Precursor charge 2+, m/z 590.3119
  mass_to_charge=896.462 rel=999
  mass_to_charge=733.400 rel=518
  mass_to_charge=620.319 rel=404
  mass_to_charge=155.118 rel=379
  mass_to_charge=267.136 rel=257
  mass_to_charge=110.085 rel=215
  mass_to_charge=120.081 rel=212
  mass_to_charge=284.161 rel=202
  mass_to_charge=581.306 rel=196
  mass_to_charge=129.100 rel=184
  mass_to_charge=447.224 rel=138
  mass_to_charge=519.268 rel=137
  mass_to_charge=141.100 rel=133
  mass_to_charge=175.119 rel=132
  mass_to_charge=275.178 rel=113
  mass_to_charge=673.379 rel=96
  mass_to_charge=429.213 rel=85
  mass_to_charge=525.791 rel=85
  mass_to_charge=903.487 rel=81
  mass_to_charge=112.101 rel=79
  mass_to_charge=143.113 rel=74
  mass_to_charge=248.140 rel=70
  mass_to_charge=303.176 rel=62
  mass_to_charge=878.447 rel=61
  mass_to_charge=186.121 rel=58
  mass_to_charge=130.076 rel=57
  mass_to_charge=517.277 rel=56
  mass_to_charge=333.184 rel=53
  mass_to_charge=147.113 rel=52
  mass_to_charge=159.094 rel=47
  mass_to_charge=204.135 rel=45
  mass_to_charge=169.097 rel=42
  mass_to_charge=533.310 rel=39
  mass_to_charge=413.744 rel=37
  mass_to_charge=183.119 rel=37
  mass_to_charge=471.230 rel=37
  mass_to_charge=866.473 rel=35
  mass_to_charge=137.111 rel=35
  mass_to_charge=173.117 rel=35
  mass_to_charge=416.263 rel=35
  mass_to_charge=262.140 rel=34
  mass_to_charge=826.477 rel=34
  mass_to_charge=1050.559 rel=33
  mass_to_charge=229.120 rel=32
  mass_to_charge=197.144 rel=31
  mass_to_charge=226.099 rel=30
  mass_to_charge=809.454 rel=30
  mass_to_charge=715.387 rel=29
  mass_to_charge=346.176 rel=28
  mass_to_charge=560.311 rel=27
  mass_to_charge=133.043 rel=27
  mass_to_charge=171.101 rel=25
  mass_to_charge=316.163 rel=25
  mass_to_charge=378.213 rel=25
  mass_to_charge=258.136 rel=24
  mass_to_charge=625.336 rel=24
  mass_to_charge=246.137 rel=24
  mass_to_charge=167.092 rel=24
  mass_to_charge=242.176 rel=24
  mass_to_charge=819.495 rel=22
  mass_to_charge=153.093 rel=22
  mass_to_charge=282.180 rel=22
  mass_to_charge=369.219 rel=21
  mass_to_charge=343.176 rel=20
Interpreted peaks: none
Proposed peptide: unidentified
Precursor neutral mass: 1178.609 Da

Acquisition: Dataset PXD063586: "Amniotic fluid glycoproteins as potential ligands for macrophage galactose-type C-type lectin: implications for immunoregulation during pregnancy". Taxonomy: Homo sapiens. Sample details: material: amniotic fluid. Digestion enzyme: trypsin. The instrument in this experiment was Orbitrap Exploris 480.